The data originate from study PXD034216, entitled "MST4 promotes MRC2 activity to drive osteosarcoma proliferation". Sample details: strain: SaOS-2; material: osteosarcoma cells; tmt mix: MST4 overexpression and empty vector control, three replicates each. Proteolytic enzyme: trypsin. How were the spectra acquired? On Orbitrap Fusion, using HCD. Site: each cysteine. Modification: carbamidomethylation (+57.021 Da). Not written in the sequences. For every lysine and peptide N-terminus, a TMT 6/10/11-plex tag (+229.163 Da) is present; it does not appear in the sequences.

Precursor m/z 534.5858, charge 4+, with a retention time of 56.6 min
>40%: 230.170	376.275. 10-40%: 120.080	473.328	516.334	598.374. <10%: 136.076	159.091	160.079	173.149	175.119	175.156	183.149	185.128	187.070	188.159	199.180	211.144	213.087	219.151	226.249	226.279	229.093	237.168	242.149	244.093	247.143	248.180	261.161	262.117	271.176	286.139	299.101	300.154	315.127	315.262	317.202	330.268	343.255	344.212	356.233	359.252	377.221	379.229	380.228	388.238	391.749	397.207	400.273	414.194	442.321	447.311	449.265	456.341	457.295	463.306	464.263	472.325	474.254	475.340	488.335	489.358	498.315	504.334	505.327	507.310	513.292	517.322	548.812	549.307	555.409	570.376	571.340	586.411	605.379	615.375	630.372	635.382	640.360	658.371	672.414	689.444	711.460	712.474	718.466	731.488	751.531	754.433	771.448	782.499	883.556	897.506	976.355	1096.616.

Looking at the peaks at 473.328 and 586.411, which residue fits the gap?
Subtraction gives 113.083, which matches the residue mass of leucine or isoleucine (L/I) (113.084).

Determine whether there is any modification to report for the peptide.
No, there is none to report.

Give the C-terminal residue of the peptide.
It is lysine (K).

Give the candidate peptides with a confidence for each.
  SAPLIADQAVLQLLPK 99%

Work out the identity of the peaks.
376.275 (y1), 230.170 (tag ion), 473.328 (y2), 598.374 (b4), 388.238 (b2), 711.460 (b5), 237.168 (y2++), 315.127 (internal ADQ), 457.295 (a3), 782.499 (b6), 570.376 (a4), 586.411 (y3), 300.154 (internal IAD), 1096.616 (b9), 317.202 (b1), 414.194 (internal DQAV), 359.252 (y1-NH3)

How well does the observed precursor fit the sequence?
The expected m/z is 534.5856, making the error +0.5 ppm.

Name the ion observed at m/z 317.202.
The peak at m/z 317.202 belongs to b1, i.e. the first residue (S), charge 1+.